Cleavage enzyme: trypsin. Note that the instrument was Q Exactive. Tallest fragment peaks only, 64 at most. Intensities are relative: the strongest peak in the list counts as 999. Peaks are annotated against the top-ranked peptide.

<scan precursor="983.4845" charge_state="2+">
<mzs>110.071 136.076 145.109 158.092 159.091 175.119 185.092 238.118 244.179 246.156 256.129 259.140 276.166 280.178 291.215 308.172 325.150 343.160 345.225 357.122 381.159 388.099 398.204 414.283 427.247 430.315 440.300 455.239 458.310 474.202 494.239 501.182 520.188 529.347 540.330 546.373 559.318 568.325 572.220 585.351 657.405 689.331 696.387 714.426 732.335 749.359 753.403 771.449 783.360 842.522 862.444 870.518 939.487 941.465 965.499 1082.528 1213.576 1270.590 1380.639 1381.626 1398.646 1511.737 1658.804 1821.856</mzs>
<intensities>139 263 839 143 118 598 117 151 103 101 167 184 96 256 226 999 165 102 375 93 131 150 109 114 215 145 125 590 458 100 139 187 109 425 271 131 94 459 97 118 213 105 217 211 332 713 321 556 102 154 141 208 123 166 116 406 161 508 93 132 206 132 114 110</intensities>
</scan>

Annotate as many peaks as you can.
175.119 -> y1, 276.166 -> y2, 494.239 -> y4, 749.359 -> y7, 862.444 -> y8, 1082.528 -> y10, 1213.576 -> y11, 1270.590 -> y12, 1398.646 -> y13, 1511.737 -> y14, 1658.804 -> y15, 308.172 -> b1, 455.239 -> b2, 568.325 -> b3, 696.387 -> b4, 753.403 -> b5, 941.465 -> b7, 158.092 -> y1-NH3, 259.140 -> y2-NH3, 732.335 -> y7-NH3, 1380.639 -> y13-H2O, 1381.626 -> y13-NH3, 280.178 -> a1, 427.247 -> a2, 540.330 -> a3, 185.092 -> int PS, 238.118 -> int PSA-H2O, 256.129 -> int PSA, 343.160 -> int PSAS, 474.202 -> int PSASM, 136.076 -> imm(Y), 145.109 -> tag ion

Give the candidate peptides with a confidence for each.
(+144.10)-YFLQGMGYIPSASMTR
Confidence in the match: firm, 99%